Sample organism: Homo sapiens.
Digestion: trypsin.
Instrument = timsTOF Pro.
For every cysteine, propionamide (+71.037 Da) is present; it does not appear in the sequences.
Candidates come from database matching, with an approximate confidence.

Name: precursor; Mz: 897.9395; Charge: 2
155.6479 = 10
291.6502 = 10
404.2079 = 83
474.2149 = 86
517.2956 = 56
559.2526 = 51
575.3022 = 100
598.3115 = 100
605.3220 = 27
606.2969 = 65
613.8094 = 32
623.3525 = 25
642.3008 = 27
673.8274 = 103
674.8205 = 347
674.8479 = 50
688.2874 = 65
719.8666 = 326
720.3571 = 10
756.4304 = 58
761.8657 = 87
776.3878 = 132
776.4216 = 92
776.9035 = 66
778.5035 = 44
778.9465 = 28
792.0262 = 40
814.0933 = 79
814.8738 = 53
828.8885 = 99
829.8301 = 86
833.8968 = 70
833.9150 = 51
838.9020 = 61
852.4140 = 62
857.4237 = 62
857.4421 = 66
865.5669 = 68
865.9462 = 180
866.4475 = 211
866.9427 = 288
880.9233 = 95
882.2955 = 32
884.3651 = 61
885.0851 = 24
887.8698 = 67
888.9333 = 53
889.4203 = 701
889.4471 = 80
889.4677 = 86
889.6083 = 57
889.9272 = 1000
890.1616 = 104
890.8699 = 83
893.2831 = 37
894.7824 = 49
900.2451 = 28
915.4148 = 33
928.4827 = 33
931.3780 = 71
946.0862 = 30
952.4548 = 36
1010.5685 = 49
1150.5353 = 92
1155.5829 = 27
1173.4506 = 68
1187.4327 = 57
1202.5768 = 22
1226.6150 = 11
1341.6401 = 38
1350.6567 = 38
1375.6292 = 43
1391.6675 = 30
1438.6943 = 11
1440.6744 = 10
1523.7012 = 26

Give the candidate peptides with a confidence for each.
QDLPDAM[+15.9949]KPHEIQEK (0.99)

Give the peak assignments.
- y3, 404.2079
- y4, 517.2956
- y9, 1155.5829
- y10, 1226.6150
- y10²⁺, 613.8094
- y11, 1341.6401
- y12, 1438.6943
- y12²⁺, 719.8666
- y13²⁺, 776.3878
- y14²⁺, 833.9150
- b8, 915.4148
- b12, 1391.6675
- precursor-H2O²⁺, 888.9333
- precursor-NH3²⁺, 889.4203
- int. PDAM[+15.9949]K, 559.2526